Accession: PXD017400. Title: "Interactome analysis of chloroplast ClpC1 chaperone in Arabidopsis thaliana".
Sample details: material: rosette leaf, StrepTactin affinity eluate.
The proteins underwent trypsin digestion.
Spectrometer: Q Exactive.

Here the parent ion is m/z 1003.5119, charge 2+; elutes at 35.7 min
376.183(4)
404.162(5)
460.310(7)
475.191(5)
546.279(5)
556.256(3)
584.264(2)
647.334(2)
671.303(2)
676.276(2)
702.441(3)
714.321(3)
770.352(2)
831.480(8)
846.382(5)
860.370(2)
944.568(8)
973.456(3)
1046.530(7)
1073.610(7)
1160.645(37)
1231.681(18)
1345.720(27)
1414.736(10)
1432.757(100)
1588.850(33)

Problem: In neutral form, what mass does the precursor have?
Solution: The neutral mass is 2005.009 Da, from (m/z − 1.00728) × 2.

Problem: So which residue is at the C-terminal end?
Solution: That is lysine (K).

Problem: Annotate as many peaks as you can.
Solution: 460.310 = y4, 702.441 = y6, 831.480 = y7, 944.568 = y8, 1073.610 = y9, 1160.645 = y10, 1231.681 = y11, 1345.720 = y12, 1432.757 = y13, 1588.850 = y15, 846.382 = b9, 1414.736 = y13-H2O, 556.256 = b6-H2O, 404.162 = internal-VSC[Carbamidomethyl]G

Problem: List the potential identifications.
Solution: AVSC[Carbamidomethyl]GVSNASEIEELSIIK (prob. 99%)

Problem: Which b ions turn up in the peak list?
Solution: b9.

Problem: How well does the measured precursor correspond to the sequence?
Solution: m/z calculated: 1003.5092. Resulting error: +2.7 ppm.

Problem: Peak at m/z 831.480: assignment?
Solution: It is y7 at m/z 831.480: the last 7 residues (EELSIIK), charge 1+.